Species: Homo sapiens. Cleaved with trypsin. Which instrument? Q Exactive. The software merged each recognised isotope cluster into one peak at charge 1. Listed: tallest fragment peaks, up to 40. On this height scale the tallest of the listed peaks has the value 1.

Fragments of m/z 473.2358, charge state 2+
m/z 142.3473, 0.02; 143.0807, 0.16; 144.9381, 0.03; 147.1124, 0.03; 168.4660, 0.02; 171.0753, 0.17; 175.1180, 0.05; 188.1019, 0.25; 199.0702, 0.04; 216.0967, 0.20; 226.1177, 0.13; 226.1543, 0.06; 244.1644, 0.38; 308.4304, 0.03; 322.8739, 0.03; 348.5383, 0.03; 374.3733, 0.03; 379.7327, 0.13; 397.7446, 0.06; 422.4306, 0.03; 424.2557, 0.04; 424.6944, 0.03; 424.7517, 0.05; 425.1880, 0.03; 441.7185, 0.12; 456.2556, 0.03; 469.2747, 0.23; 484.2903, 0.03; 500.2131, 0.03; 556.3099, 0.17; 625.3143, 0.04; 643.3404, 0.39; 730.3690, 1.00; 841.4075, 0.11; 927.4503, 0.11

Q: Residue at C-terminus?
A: K (lysine).

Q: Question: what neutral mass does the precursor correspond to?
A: Mass (neutral) 944.457 Da, computed as (m/z − 1.00728) × 2.

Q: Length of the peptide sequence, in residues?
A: 9 residues long.

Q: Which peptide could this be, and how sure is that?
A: NTSSSPQPK
Assignment confidence: confident

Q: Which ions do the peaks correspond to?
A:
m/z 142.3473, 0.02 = ?; 143.0807, 0.16 = ?; 144.9381, 0.03 = ?; 147.1124, 0.03 = y1; 168.4660, 0.02 = ?; 171.0753, 0.17 = ?; 175.1180, 0.05 = ?; 188.1019, 0.25 = a2; 199.0702, 0.04 = b2-NH3; 216.0967, 0.20 = b2; 226.1177, 0.13 = int(PQ); 226.1543, 0.06 = y2-H2O; 244.1644, 0.38 = y2; 308.4304, 0.03 = ?; 322.8739, 0.03 = ?; 348.5383, 0.03 = ?; 374.3733, 0.03 = ?; 379.7327, 0.13 = ?; 397.7446, 0.06 = ?; 422.4306, 0.03 = ?; 424.2557, 0.04 = ?; 424.6944, 0.03 = ?; 424.7517, 0.05 = ?; 425.1880, 0.03 = ?; 441.7185, 0.12 = ?; 456.2556, 0.03 = ?; 469.2747, 0.23 = y4; 484.2903, 0.03 = ?; 500.2131, 0.03 = ?; 556.3099, 0.17 = y5; 625.3143, 0.04 = ?; 643.3404, 0.39 = y6; 730.3690, 1.00 = y7; 841.4075, 0.11 = ?; 927.4503, 0.11 = ?

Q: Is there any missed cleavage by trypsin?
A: No.